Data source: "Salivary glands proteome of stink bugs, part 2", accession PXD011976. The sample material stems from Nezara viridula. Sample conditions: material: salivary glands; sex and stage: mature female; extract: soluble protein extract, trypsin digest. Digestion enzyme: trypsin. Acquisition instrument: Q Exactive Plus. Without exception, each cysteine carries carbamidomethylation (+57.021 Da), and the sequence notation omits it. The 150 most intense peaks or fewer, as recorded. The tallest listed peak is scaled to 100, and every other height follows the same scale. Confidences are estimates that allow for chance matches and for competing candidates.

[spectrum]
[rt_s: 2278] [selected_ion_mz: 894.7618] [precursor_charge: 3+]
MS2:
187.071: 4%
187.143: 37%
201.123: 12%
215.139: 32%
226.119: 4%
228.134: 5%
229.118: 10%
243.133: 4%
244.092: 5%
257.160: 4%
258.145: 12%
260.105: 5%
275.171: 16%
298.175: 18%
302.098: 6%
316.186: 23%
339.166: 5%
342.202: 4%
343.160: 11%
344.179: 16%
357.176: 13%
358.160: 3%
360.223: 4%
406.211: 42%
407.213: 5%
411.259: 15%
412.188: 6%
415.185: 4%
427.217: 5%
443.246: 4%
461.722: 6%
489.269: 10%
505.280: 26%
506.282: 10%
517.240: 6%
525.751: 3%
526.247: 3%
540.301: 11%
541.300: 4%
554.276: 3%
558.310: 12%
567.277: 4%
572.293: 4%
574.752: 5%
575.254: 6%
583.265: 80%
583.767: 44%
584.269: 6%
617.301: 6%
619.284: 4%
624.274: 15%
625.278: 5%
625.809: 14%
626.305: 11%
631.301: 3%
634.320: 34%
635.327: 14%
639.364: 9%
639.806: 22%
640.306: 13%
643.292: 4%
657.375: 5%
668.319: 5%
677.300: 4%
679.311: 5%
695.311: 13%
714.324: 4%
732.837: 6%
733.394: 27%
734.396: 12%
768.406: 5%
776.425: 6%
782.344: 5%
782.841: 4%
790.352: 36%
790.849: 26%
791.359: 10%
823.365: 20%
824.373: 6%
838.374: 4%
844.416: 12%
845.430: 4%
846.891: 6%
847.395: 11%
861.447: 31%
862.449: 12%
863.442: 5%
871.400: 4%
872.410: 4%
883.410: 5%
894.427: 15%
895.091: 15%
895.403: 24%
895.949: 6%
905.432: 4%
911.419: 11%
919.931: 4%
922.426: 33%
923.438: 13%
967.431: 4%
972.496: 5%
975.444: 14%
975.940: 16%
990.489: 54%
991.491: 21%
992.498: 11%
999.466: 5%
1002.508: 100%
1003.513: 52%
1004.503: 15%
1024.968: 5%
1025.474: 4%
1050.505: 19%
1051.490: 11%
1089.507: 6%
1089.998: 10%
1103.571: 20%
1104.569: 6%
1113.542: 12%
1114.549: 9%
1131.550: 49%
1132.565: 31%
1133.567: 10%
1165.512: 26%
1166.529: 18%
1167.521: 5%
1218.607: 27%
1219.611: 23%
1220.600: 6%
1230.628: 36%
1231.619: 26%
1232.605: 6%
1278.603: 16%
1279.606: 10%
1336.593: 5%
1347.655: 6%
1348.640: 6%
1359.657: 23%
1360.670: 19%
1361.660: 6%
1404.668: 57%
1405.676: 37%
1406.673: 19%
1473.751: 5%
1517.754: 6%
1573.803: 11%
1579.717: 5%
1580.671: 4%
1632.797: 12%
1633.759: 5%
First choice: DKENHAQVQDIGEDLEQVEVMQK
Certainty: 0.99
Formula: C111H180N32O43S
Precursor error: +1.2 ppm
Explained intensity: 57%
Backbone bonds with an ion: 17 of 22
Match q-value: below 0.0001
From protein: Spectrin alpha chain (NEZAVI_LOCUS11186, A0A9P0HHY6)
Species: Nezara viridula
Measured neutral mass: 2681.264 Da
Residues the ladder does not order: D1-H5, Q22-K23
Explained peaks: 275.171 (y2), 406.211 (y3), 505.280 (y4), 634.320 (y5), 733.394 (y6), 861.447 (y7), 990.489 (y8), 1103.571 (y9), 1218.607 (y10), 1347.655 (y11), 1404.668 (y12), 1517.754 (y13), 1632.797 (y14), 624.274 (b5), 695.311 (b6), 823.365 (b7), 412.188 (b7++), 922.426 (b8), 461.722 (b8++), 1050.505 (b9), 525.751 (b9++), 1165.512 (b10), 583.265 (b10++), 1278.603 (b11), 639.806 (b11++), 668.319 (b12++), 732.837 (b13++), 1579.717 (b14), 790.352 (b14++), 846.891 (b15++), 911.419 (b16++), 975.444 (b17++), 1024.968 (b18++), 1089.507 (b19++), 257.160 (y2-H2O), 258.145 (y2-NH3), 617.301 (y5-NH3), 844.416 (y7-NH3), 872.410 (y15-NH3++), 226.119 (b2-H2O), 677.300 (b6-H2O), 517.240 (b9-NH3++), 574.752 (b10-NH3++), 631.301 (b11-NH3++), 838.374 (b15-NH3++), 187.071 (int GE), 201.123 (int DI-CO), 228.134 (int QV), 229.118 (int DI), 243.133 (int LE), 244.092 (int EN), 260.105 (int MQ), 302.098 (int GED), 343.160 (int VQD), 357.176 (int QDI), 358.160 (int EDL), 415.185 (int DIGE), 407.213 (y3 iso1), 506.282 (y4 iso1), 575.254 (b10-NH3++ iso1), 583.767 (b10++ iso1), 584.269 (b10++ iso2), 625.278 (b5 iso1), 635.327 (y5 iso1), 640.306 (b11++ iso1), 734.396 (y6 iso1), 790.849 (b14++ iso1), 824.373 (b7 iso1), 847.395 (b15++ iso1), 862.449 (y7 iso1), 975.940 (b17++ iso1), 991.491 (y8 iso1), 992.498 (y8 iso2), 1025.474 (b18++ iso1), 1104.569 (y9 iso1), 1219.611 (y10 iso1), 1279.606 (b11 iso1), 1405.676 (y12 iso1), 1406.673 (y12 iso2)
Likely co-fragmented peptide: TITLEVEPSDTIENVK/2 at m/z 894.47, with 215.139 (b2), 316.186 (b3), 360.223 (y3), 489.269 (y4), 558.310 (b5), 1002.508 (y9), 1131.550 (y10), 1230.628 (y11), 1359.657 (y12), 1573.803 (y14)